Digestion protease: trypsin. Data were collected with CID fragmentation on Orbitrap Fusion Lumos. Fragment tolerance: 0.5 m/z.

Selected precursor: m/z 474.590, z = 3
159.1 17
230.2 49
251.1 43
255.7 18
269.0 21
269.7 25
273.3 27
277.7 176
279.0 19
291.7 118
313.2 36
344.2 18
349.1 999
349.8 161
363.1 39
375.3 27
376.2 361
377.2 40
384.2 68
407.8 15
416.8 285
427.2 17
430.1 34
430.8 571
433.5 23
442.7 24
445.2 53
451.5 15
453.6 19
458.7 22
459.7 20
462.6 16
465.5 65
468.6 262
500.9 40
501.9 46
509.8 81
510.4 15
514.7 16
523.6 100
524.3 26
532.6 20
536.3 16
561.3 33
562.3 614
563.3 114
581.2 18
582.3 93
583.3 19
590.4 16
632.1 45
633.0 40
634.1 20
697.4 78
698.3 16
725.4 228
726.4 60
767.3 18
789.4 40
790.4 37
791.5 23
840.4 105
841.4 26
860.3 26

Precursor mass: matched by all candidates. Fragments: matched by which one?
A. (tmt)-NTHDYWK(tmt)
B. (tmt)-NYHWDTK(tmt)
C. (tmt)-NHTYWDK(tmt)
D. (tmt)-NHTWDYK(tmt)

Pick A, (tmt)-NTHDYWK(tmt). Series b and y, matched ions: 14 for A, 4 for B, 6 for C and 9 for D.

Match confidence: very strong, 99%
Annotation:
mz,ion
291.7,b_3^2
349.1,b_4^2
363.1,y_3^2
376.2,y_1
377.2,y_1 M+1
430.8,b_5^2
445.2,b_2
468.6,precursor-H2O^3
523.6,b_6^2
562.3,y_2
563.3,y_2 M+1
582.3,b_3
583.3,b_3 M+1
697.4,b_4
698.3,b_4 M+1
725.4,y_3
726.4,y_3 M+1
840.4,y_4
841.4,y_4 M+1
860.3,b_5